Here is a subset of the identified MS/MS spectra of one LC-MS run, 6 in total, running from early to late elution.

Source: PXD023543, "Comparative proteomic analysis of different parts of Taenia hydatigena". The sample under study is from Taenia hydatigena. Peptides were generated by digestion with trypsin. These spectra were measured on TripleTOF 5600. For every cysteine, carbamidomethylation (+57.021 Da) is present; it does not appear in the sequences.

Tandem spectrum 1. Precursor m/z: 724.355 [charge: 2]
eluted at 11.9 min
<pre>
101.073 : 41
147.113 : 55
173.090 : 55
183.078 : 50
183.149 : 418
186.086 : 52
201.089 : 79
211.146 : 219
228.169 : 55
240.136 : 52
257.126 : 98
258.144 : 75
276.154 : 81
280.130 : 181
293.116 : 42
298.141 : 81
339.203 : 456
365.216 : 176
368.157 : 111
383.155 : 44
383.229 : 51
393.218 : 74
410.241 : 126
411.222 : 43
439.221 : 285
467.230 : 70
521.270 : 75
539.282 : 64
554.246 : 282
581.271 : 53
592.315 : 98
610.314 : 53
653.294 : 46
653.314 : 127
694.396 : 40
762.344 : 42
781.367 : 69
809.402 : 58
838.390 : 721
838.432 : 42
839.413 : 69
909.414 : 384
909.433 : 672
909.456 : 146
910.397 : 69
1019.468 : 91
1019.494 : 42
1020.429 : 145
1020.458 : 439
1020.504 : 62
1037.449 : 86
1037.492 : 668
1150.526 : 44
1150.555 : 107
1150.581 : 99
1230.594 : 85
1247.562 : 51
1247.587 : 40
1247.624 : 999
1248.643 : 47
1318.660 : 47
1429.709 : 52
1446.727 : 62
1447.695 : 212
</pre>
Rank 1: EAPIQAGQVDYEK, 0.99
Matched intensity: 74%
Cleavages seen: 12 of 12
Fragment assignments: 1247.624 [y11] | 838.390 [y7] | 909.433 [y8] | 1037.492 [y9] | 339.203 [int. PIQ] | 1020.458 [y9-17] | 183.149 [int. PI-28] | 439.221 [y3] | 554.246 [y4] | 211.146 [int. PI] | 280.130 [b3-18] | 653.314 [y5] | 410.241 [int. APIQ] | 1150.581 [y10] | 257.126 [int. QAG] | 592.315 [b6-18] | 1019.468 [y9-18] | 1230.594 [y11-17] | 298.141 [b3] | 276.154 [y2] | 201.089 [b2] | 258.144 [y2-18] | 521.270 [b5-18] | 393.218 [b4-18] | 781.367 [y6] | 539.282 [b5] | 147.113 [y1] | 173.090 [a2] | 610.314 [b6] | 186.086 [int. GQ] | 383.229 [a4] | 183.078 [b2-18] | 1318.660 [y12] | 411.222 [b4]

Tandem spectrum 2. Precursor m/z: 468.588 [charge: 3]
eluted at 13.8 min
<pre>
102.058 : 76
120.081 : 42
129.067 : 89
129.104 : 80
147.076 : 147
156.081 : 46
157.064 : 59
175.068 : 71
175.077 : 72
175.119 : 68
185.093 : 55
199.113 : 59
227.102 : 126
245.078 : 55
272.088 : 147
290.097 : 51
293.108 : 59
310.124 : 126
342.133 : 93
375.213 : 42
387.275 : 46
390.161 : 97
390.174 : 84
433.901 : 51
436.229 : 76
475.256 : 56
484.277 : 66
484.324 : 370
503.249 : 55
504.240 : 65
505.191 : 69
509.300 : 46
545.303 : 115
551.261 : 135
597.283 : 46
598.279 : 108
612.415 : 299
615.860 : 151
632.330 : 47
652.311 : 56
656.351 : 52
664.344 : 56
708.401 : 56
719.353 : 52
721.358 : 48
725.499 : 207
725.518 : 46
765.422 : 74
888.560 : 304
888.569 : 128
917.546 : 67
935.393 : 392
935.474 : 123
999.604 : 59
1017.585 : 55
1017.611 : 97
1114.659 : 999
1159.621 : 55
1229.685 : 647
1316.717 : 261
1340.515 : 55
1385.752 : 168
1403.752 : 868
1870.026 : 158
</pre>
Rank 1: SSDPEYIKPVIR, 0.99
Matched intensity: 55%
Cleavages seen: 10 of 11
Fragment assignments: 1114.659 [y9] | 1403.752 [precursor] | 1229.685 [y10] | 484.324 [y4] | 612.415 [y5] | 1316.717 [y11] | 725.499 [y6] | 272.088 [b3-18] | 147.076 [a2] | 888.569 [y7] | 227.102 [int. PE] | 1017.611 [y8] | 505.191 [int. DPEY] | 175.119 [y1] | 999.604 [y8-18] | 157.064 [b2-18] | 503.249 [int. PEYI] | 290.097 [b3] | 387.275 [y3] | 509.300 [y8(2+)]

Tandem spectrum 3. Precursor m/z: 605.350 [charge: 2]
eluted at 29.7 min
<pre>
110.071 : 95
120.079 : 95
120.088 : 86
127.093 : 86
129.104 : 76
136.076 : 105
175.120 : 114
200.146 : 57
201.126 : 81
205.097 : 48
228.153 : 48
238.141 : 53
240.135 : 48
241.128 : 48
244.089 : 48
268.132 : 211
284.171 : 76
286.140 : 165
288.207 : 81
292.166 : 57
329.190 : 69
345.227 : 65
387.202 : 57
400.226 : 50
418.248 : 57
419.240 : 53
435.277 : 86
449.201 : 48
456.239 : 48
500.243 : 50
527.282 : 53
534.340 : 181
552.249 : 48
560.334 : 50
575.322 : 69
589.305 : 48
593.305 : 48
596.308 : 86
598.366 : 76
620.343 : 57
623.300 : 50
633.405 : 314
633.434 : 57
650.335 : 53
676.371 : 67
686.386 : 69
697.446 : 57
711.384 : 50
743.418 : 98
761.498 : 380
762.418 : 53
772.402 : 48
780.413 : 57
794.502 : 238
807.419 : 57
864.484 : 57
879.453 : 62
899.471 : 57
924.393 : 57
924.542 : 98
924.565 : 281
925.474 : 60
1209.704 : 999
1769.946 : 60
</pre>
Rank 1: [+42.0106]-GSVYKVVFIR, 0.99
Matched intensity: 50%
Cleavages seen: 7 of 9
Fragment assignments: 1209.704 [precursor] | 761.498 [y6] | 633.405 [y5] | 924.565 [y7] | 268.132 [b3-18] | 534.340 [y4] | 286.140 [b3] | 175.120 [y1] | 136.076 [Y immonium] | 120.079 [F immonium] | 435.277 [y3] | 288.207 [y2] | 676.371 [b6] | 418.248 [y3-17] | 449.201 [b4]

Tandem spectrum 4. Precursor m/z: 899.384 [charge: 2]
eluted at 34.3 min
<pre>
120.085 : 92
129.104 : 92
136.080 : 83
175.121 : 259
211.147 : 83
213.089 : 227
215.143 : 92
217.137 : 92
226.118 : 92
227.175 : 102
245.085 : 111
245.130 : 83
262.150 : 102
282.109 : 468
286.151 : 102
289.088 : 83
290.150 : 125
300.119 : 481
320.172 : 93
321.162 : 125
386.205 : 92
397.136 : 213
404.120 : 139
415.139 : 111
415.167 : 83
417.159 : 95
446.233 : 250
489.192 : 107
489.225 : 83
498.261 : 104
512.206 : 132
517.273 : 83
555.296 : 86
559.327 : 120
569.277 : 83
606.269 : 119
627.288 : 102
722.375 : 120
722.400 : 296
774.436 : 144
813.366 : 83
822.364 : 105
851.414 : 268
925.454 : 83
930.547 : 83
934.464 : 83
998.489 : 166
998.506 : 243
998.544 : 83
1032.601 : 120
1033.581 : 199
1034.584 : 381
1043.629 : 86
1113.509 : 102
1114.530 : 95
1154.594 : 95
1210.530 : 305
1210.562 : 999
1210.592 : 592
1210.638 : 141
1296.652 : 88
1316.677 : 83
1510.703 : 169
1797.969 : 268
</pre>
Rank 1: [+42.0106]-MDPSDPDFEYLGVDR, 0.99
Matched intensity: 34%
Cleavages seen: 10 of 14
Fragment assignments: 1210.562 [y10] | 300.119 [int. DPS] | 282.109 [int. DPS-18] | 851.414 [y7] | 175.121 [y1] | 446.233 [y4] | 998.489 [y8] | 290.150 [y2] | 559.327 [y5] | 722.375 [y6] | 489.192 [int. PDFE] | 1113.509 [y9] | 289.088 [b2]

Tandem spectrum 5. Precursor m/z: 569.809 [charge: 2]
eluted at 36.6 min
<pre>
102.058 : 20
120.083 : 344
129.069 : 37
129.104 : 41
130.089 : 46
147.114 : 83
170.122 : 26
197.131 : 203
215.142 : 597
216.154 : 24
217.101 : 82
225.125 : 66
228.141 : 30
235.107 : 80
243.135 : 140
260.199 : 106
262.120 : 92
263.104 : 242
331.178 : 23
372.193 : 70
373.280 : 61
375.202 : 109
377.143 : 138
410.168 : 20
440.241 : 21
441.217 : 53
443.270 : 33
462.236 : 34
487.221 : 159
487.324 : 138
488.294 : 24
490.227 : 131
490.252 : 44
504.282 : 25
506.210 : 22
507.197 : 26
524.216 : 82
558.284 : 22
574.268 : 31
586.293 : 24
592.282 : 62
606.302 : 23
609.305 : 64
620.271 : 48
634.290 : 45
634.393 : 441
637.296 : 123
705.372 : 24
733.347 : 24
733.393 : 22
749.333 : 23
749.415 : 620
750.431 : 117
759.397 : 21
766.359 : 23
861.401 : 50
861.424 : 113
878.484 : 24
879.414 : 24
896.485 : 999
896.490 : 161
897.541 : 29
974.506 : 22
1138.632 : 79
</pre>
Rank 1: EIFDFNLIK, 0.99
Matched intensity: 61%
Cleavages seen: 7 of 8
Protein: phosphoglucomutase (alpha-D-glucose-1,6-bisphosphate-dependent) (TcWFU_001629, A0ABR4QJL9)
Fragment assignments: 749.415 [y6] | 215.142 [a2] | 634.393 [y5] | 120.083 [F immonium] | 263.104 [int. FD] | 896.490 [y7] | 487.221 [b4-18] | 243.135 [b2] | 377.143 [int. DFN] | 487.324 [y4] | 490.227 [int. DFNL] | 861.424 [b7-18] | 375.202 [int. FNL] | 260.199 [y2] | 262.120 [int. FN] | 147.114 [y1] | 524.216 [int. FDFN] | 235.107 [int. FD-28] | 372.193 [b3-18] | 225.125 [b2-18] | 373.280 [y3] | 634.290 [b5-18] | 878.484 [y7-18] | 879.414 [b7] | 974.506 [b8-18] | 440.241 [y7-17(2+)]

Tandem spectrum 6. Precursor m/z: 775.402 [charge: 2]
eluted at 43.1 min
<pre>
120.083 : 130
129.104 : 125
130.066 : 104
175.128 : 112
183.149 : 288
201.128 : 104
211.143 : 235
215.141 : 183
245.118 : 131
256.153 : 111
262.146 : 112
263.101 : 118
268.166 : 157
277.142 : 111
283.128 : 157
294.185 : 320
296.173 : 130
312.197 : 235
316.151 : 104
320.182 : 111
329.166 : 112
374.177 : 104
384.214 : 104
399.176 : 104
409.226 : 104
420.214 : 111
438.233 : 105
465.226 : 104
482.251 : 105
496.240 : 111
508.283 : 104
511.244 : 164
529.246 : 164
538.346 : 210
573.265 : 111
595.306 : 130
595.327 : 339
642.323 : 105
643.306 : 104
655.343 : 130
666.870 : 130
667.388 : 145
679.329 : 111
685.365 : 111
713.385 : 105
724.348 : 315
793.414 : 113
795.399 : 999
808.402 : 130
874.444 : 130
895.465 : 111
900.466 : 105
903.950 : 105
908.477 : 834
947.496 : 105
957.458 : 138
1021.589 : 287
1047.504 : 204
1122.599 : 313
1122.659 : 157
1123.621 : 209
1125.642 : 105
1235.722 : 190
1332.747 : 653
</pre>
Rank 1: GCPITLIAESVFSR, 0.99
Matched intensity: 39%
Cleavages seen: 11 of 13
Fragment assignments: 795.399 [y7] | 908.477 [y8] | 1332.747 [y12] | 595.327 [y5] | 724.348 [y6] | 1122.599 [y10] | 1235.722 [y11] | 529.246 [b5] | 120.083 [F immonium] | 666.870 [y12(2+)] | 262.146 [y2] | 642.323 [b6] | 409.226 [y3] | 508.283 [y4]